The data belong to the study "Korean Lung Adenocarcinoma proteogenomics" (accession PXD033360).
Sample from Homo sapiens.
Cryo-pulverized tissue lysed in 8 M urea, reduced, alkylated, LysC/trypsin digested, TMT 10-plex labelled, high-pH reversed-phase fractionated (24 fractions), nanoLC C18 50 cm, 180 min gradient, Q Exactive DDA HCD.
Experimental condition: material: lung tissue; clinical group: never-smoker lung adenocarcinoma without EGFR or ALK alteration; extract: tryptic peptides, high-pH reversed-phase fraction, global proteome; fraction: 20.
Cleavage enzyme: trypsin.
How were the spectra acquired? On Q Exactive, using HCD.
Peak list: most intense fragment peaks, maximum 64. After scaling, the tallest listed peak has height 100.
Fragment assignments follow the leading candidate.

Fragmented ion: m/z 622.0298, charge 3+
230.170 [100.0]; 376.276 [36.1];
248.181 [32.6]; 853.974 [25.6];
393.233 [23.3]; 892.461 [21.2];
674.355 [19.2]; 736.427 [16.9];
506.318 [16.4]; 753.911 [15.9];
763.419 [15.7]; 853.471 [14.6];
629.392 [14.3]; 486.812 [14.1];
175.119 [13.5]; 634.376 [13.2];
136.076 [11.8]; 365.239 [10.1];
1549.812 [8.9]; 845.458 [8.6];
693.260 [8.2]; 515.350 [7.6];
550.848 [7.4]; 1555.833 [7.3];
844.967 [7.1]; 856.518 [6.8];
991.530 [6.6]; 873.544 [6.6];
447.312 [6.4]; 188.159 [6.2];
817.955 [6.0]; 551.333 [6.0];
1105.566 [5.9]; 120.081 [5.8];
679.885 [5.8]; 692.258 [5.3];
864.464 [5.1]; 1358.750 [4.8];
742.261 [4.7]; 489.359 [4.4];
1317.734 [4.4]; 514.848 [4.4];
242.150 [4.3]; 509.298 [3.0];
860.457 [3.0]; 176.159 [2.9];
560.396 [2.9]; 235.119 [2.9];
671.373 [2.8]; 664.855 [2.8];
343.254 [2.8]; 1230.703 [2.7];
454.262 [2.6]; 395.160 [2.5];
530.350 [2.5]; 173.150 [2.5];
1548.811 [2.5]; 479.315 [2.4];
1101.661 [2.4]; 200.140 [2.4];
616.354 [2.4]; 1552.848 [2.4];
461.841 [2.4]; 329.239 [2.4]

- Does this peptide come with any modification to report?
  Affirmative: a TMT 6/10/11-plex tag on the N-terminus and a TMT 6/10/11-plex tag on K11.

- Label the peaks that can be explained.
  136.076 Imm-Y | 230.170 intact tag | 242.150 LQ internal | 365.239 a1 | 376.276 y1 | 393.233 b1 | 486.812 y6(2+) | 506.318 b2 | 515.350 y2-NH3 | 551.333 y7(2+) | 616.354 p-NH3(3+) | 629.392 y3-NH3 | 634.376 b3 | 671.373 y9-NH3(2+) | 679.885 y9(2+) | 736.427 y10(2+) | 763.419 b4 | 856.518 y5-NH3 | 864.464 a5 | 873.544 y5 | 892.461 b5 | 991.530 b6 | 1101.661 y7 | 1105.566 b7 | 1230.703 y8 | 1358.750 y9

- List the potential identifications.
  [TMT6plex]-YLQEEVNINRK[TMT6plex] [99%]

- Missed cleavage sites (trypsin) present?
  Cleavage was missed after R10, for a total of 1.